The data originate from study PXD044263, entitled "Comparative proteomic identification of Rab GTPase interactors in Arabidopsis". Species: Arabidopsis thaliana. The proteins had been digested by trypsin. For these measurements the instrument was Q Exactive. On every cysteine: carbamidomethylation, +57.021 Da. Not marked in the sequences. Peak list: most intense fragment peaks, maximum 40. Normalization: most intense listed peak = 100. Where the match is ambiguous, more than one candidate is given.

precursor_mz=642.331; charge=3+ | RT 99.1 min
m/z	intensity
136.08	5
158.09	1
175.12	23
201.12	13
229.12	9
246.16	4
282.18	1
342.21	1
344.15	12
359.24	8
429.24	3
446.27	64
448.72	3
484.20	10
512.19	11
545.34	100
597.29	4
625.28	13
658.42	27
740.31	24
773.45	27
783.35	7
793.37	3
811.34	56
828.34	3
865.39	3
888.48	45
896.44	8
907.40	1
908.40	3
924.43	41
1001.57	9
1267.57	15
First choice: MENHLDALLDDIVSLAR, very high
Mods: none | Monoisotopic mass: 1923.9724 Da | Bond coverage: 13 of 16 | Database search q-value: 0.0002 | Residues the ladder does not order: M1-H4
Labelled peaks:
136.08	5	?
158.09	1	y1-NH3
175.12	23	y1
201.12	13	int SL
229.12	9	?
246.16	4	y2
282.18	1	?
342.21	1	y3-NH3
344.15	12	int LDD
359.24	8	y3
429.24	3	y4-NH3
446.27	64	y4
448.72	3	?
484.20	10	a4
512.19	11	b4
545.34	100	y5
597.29	4	?
625.28	13	b5
658.42	27	y6
740.31	24	b6
773.45	27	y7
783.35	7	a7
793.37	3	?
811.34	56	b7
828.34	3	?
865.39	3	?
888.48	45	y8
896.44	8	a8
907.40	1	b8-NH3
908.40	3	?
924.43	41	b8
1001.57	9	y9
1267.57	15	b11